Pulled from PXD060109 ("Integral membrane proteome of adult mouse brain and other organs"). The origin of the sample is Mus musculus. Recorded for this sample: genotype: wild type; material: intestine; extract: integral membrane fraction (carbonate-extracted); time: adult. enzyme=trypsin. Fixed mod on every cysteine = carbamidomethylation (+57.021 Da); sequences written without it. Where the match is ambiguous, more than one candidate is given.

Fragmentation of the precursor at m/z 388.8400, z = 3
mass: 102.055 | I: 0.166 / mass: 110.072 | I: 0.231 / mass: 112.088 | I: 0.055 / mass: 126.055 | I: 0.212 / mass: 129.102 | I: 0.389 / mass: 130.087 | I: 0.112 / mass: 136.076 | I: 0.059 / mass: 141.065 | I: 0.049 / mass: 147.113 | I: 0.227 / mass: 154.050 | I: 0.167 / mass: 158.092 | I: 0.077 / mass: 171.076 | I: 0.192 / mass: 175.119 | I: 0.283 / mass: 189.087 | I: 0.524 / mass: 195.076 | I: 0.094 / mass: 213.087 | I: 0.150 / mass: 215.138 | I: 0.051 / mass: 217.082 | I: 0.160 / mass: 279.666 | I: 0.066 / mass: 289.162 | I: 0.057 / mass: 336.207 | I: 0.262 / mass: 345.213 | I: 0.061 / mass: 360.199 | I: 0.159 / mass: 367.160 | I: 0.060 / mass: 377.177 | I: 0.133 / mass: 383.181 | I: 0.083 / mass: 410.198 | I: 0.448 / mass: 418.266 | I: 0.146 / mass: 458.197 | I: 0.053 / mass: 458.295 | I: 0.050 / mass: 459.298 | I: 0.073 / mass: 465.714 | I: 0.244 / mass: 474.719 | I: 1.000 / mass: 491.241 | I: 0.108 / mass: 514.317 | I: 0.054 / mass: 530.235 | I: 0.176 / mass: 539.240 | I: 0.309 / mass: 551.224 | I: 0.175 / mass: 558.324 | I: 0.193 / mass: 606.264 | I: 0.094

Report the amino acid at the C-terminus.
The residue is arginine (R).

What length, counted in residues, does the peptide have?
10 residues long.

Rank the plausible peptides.
SEEGRDMANR
Assignment confidence: 0.99
Other possibilities: none close

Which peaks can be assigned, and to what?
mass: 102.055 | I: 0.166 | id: Imm-E / mass: 110.072 | I: 0.231 | id: unknown / mass: 112.088 | I: 0.055 | id: Imm-R-NH3 / mass: 126.055 | I: 0.212 | id: unknown / mass: 129.102 | I: 0.389 | id: unknown / mass: 130.087 | I: 0.112 | id: unknown / mass: 136.076 | I: 0.059 | id: unknown / mass: 141.065 | I: 0.049 | id: unknown / mass: 147.113 | I: 0.227 | id: unknown / mass: 154.050 | I: 0.167 | id: unknown / mass: 158.092 | I: 0.077 | id: y1-NH3 / mass: 171.076 | I: 0.192 | id: unknown / mass: 175.119 | I: 0.283 | id: y1 / mass: 189.087 | I: 0.524 | id: a2 / mass: 195.076 | I: 0.094 | id: unknown / mass: 213.087 | I: 0.150 | id: unknown / mass: 215.138 | I: 0.051 | id: unknown / mass: 217.082 | I: 0.160 | id: b2 / mass: 279.666 | I: 0.066 | id: unknown / mass: 289.162 | I: 0.057 | id: y2 / mass: 336.207 | I: 0.262 | id: unknown / mass: 345.213 | I: 0.061 | id: unknown / mass: 360.199 | I: 0.159 | id: y3 / mass: 367.160 | I: 0.060 | id: unknown / mass: 377.177 | I: 0.133 | id: unknown / mass: 383.181 | I: 0.083 | id: unknown / mass: 410.198 | I: 0.448 | id: y7(2+) / mass: 418.266 | I: 0.146 | id: unknown / mass: 458.197 | I: 0.053 | id: internal EGRD / mass: 458.295 | I: 0.050 | id: unknown / mass: 459.298 | I: 0.073 | id: unknown / mass: 465.714 | I: 0.244 | id: y8-H2O(2+) / mass: 474.719 | I: 1.000 | id: y8(2+) / mass: 491.241 | I: 0.108 | id: y4 / mass: 514.317 | I: 0.054 | id: unknown / mass: 530.235 | I: 0.176 | id: y9-H2O(2+) / mass: 539.240 | I: 0.309 | id: y9(2+) / mass: 551.224 | I: 0.175 | id: unknown / mass: 558.324 | I: 0.193 | id: unknown / mass: 606.264 | I: 0.094 | id: y5

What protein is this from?
Rho-related GTP-binding protein RhoC (Rhoc, Q62159), residues 141 to 150.